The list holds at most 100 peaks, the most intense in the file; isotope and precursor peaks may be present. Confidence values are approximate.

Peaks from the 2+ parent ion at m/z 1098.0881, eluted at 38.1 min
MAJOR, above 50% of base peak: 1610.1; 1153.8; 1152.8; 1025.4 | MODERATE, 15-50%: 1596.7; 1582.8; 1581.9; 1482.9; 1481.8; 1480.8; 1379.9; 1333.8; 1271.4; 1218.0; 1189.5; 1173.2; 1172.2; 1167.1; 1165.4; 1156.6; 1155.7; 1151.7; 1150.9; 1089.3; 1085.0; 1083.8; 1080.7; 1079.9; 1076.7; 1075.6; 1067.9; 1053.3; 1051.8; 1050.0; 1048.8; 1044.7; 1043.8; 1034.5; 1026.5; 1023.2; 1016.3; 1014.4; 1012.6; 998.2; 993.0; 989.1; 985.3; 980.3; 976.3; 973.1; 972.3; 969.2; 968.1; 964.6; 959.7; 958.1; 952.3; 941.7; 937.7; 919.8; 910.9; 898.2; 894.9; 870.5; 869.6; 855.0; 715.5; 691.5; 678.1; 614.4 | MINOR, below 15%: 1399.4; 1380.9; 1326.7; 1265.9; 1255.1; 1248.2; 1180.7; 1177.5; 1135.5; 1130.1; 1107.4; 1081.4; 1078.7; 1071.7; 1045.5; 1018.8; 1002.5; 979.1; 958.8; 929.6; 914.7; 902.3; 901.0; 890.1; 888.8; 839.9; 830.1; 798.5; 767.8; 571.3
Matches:
  PFLELDTNLPADRVPAGLEK | almost certain
Modifications: none; Calculated monoisotopic mass: 2194.1634 Da; Matched intensity: 25%; Backbone bonds with an ion: 9 of 19; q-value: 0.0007; Protein match: D-dopachrome decarboxylase (DDT, A0A9L0T8N9); Protein positions: 2-21; Observed mass: 2194.162 Da; Residues the ladder does not order: P1-F2, L5-D6, P10-D12, R13-V14, P15-K20
Peak identities: 1152.8: y11 | 1153.8: y11 iso1 | 1581.9: b14 | 614.4: y6 | 1582.8: b14 iso1 | 1480.8: y14 | 869.6: y8 | 1481.8: y14 iso1 | 976.3: y18++ | 715.5: b6 | 855.0: y16++ | 919.8: y17++ | 1089.3: p-H2O++ | 1379.9: y13 | 1326.7: b12 | 1380.9: y13 iso1 | 1265.9: y12 | 798.5: b7-H2O

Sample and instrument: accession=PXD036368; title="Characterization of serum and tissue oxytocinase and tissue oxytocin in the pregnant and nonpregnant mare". Species: Equus caballus. The proteins had been digested by trypsin. The data come from Orbitrap Fusion. Fragment masses are of low resolution, good to about 0.5 m/z.